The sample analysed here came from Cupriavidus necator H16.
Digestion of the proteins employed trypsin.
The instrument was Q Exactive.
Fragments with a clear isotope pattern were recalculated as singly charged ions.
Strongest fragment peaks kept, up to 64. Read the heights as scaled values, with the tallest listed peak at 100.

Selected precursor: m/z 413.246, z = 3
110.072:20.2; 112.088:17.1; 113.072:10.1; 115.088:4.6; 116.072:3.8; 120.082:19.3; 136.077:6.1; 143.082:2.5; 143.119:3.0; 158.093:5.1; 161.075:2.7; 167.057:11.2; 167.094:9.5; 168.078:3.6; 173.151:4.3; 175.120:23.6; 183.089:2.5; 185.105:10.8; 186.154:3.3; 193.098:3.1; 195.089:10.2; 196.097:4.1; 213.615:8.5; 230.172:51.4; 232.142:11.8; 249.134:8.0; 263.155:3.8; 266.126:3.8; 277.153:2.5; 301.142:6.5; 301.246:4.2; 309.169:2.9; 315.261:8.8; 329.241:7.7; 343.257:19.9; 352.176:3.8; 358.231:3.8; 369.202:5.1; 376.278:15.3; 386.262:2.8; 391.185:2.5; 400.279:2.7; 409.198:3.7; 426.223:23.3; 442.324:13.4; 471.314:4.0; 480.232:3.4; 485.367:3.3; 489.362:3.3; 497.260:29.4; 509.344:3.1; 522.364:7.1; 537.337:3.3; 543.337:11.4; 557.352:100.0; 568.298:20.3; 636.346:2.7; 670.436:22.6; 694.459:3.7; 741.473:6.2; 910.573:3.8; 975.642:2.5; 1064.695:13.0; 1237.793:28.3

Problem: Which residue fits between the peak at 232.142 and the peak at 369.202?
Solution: Gap 137.060: histidine (H), residue mass 137.059.

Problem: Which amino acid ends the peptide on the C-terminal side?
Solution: Arginine (R).

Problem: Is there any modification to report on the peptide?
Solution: Yes (a TMT 6/10/11-plex tag on the N-terminus).

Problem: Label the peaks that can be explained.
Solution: 110.072 immonium H, 112.088 immonium R-NH3, 115.088 AA-CO internal, 143.082 AA internal, 158.093 y1-NH3, 167.094 GH-CO internal, 175.120 y1, 185.105 y3^2+, 195.089 GH internal, 213.615 y4^2+, 230.172 cleaved tag, 232.142 y2, 249.134 y5^2+, 266.126 AGH internal, 315.261 a1, 343.257 b1, 352.176 y3-NH3, 369.202 y3, 409.198 y4-NH3, 426.223 y4, 442.324 b2, 480.232 y5-NH3, 497.260 y5, 557.352 b3, 568.298 y6, 670.436 b4, 741.473 b5

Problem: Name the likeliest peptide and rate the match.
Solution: (tmt)-IVDIAAGHGR
P(correct): 99%